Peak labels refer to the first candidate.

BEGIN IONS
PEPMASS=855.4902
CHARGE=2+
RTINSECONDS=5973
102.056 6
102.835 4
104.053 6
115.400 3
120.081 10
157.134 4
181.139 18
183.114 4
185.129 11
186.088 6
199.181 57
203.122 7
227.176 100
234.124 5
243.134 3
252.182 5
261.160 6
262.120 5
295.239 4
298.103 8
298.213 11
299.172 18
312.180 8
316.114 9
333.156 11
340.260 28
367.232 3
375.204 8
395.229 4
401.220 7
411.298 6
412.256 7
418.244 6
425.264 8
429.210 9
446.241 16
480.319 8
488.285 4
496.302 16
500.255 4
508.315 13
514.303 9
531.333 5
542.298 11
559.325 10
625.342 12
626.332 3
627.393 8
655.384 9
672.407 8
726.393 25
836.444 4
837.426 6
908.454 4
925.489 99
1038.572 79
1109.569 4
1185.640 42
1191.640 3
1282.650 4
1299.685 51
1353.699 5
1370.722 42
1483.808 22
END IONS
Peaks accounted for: 181.139 (y1 +R(+6)), 312.180 (y2 +M), 425.264 (y3 +L), 496.302 (y4 +A), 625.342 (y5 +E), 726.393 (y6 +T), 925.489 (y8 +AQ), 1038.572 (y9 +L), 1185.640 (y10 +F), 1299.685 (y11 +N), 1370.722 (y12 +A), 1483.808 (y13 +L), 227.176 (b2 +IL), 340.260 (b3 +L), 411.298 (b4 +A), 672.407 (b6 +NF), 836.444 (y7-H2O), 837.426 (y7-NH3), 908.454 (y8-NH3), 1282.650 (y11-NH3), 1353.699 (y12-NH3), 508.315 (b5-NH3), 655.384 (b6-NH3), 199.181 (a2), 157.134 (int LA-CO), 185.129 (int LA), 186.088 (int AN), 234.124 (int NF-CO), 261.160 (int FL), 262.120 (int NF), 298.213 (int LLA), 299.172 (int LAN), 333.156 (int ANF), 375.204 (int NFL), 412.256 (int LLAN), 446.241 (int LANF), 102.056 (immonium E), 104.053 (immonium M), 120.081 (immonium F)
Best match: ILLANFLAQTEALMR(+6) [near certain]
Modifications: a heavy SILAC label on R15
Chemical formula: C71[13C]6H130N20O21S
Mass error: +1.0 ppm
Backbone bonds with an ion: 12 of 14
Neutral mass: 1708.966 Da
Order taken from the database: A8-Q9

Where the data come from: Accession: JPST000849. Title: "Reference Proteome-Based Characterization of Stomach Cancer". The sample was prepared from Homo sapiens. Sample conditions: strain: SNU-1; material: cells; health: stomach cancer; fraction: fraction 7. Cleavage enzyme: trypsin. Spectra were recorded on Q Exactive using HCD fragmentation.